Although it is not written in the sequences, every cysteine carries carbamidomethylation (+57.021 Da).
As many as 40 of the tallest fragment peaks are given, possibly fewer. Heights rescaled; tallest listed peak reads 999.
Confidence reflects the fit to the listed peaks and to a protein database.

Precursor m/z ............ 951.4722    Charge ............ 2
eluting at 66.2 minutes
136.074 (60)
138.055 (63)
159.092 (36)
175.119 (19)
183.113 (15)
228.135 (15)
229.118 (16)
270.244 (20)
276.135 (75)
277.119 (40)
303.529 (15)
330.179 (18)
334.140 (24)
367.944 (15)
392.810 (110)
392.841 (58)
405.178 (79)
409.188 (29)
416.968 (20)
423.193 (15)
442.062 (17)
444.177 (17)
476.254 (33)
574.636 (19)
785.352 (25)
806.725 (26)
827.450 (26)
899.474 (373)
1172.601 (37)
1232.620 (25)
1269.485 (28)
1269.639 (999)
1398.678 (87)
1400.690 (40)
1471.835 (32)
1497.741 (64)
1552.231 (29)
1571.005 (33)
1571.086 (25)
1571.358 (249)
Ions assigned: imm(W) 159.092, y1+ 175.119, internal EV 229.118, b3+ 276.135, internal FE 277.119, internal GFE 334.140, b4+ 405.178, y8+ 899.474, y10+ 1172.601, y11+ 1269.639, y12+ 1398.678, y13+ 1497.741
Top candidate: AGFEVEPSWPCSGPLLR
Confidence: 90%
Mods: only the fixed ones
Elemental formula: C86H128N22O25S
Calculated mass: 1900.9142 Da
Precursor error: +8.2 ppm
Cleavages seen: 7 of 16
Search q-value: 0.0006
Source protein: alpha-1,2-Mannosidase (A0A5K4F5Q0)
Species: Schistosoma mansoni
Measured neutral mass: 1900.930 Da
Stretches of unproven order: A1-F3, S8-W9, P10-L16

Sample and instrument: This one is from Schistosoma mansoni. Recorded for this sample: material: esophageal fragment; time: adult, 45 days after mouse infection. Proteolytic enzyme: trypsin.